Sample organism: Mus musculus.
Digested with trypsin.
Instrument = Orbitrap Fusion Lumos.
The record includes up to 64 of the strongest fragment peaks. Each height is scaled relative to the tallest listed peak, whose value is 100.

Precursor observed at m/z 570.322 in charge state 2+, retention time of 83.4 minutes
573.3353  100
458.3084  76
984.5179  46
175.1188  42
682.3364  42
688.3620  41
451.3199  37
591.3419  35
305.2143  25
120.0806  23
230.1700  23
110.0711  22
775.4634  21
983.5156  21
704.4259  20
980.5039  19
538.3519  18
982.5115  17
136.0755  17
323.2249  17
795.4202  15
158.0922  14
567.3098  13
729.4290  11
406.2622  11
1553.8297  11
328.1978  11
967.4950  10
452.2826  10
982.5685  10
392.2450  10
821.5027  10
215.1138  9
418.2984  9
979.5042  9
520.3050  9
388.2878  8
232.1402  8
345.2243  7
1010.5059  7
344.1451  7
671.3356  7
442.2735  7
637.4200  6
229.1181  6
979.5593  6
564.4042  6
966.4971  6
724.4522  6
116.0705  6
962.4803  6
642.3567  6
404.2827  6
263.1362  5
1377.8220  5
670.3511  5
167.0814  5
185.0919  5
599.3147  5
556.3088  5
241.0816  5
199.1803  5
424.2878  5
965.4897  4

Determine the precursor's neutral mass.
Result 1138.629 Da; calc: (m/z − 1.00728) × 2.

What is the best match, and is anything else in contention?
1. [TMTpro]-FN[Deamidated]DILGR (firm, 99%)

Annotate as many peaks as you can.
y5 at 573.3353, y4 at 458.3084, y1 at 175.1188, b3 at 682.3364, y6 at 688.3620, tag ion at 305.2143, imm F at 120.0806, b4 at 795.4202, y1-17 at 158.0922, b2 at 567.3098, y3-17 at 328.1978, b1 at 452.2826, y2-17 at 215.1138, y2 at 232.1402, y3 at 345.2243, internal N[Deamidated]DI at 344.1451, y6-17 at 671.3356, internal DI at 229.1181, y6-18 at 670.3511, y5-17 at 556.3088, a1 at 424.2878

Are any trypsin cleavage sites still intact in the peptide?
No missed cleavages.

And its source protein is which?
Casein kinase II subunit alpha (Csnk2a1, Q60737), residues 269 to 275.

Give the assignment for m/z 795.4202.
m/z 795.4202 = b4; the first 4 residues (FNDI), charge 1+.

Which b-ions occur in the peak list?
b1, b2, b3 and b4.